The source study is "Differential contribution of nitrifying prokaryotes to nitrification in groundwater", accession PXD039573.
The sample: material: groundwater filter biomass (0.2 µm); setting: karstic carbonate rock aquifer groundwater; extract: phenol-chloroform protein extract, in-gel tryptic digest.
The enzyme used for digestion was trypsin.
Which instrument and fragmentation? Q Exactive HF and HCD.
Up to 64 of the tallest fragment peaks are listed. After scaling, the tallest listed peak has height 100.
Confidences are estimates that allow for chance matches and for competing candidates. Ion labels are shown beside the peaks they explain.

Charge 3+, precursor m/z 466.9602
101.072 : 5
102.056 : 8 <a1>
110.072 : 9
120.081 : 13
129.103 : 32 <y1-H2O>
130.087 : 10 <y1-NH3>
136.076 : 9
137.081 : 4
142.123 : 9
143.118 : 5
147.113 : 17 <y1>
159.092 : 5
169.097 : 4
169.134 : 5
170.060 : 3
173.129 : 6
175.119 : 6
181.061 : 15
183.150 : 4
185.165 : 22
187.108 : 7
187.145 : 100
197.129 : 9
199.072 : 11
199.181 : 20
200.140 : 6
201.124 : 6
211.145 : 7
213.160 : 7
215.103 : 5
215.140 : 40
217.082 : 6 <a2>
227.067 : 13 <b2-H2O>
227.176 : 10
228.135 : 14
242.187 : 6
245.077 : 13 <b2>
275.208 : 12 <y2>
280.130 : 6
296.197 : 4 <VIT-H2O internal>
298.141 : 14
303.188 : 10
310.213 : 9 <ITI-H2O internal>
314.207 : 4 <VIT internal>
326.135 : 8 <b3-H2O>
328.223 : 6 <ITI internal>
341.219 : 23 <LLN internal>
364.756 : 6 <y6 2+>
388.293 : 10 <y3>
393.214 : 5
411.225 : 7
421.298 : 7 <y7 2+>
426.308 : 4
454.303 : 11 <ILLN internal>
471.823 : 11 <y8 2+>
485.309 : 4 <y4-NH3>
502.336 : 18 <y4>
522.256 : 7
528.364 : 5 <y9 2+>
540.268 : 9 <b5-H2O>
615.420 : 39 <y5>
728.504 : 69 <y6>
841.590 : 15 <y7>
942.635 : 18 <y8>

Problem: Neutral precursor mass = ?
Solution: 1397.859 Da, which is the difference m/z − 1.00728 multiplied by 3.

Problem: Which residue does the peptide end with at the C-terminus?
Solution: The residue is lysine (K).

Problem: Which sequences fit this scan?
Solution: EDVITILLNLKK
Estimated probability: 99%
Other possibilities: n/a

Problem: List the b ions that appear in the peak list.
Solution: b2.